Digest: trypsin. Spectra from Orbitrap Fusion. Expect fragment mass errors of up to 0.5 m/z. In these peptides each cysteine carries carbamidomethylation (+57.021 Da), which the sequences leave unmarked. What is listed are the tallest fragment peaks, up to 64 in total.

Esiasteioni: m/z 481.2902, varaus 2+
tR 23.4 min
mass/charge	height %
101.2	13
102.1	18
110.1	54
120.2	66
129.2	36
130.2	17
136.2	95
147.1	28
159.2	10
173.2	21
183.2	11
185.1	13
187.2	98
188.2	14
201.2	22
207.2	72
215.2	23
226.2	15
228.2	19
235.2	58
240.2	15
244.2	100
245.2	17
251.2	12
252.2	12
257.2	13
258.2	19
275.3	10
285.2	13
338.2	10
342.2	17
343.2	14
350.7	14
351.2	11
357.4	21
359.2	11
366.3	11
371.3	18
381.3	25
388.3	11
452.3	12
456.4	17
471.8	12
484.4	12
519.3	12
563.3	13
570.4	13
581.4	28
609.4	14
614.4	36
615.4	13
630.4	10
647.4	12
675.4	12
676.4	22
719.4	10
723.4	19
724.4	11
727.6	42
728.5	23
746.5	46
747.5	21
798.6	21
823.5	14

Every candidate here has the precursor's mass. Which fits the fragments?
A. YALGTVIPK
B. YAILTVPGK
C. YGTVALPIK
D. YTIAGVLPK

Choose A, YALGTVIPK.

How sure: secure, 99%
Assignments: y1-H2O (129.2) | y1 (147.1) | a2 (207.2) | y2-H2O (226.2) | b2 (235.2) | y2 (244.2) | y3 (357.4) | y4 (456.4) | y6 (614.4) | y6 13C (615.4) | y7 (727.6) | y7 13C (728.5) | y8 (798.6)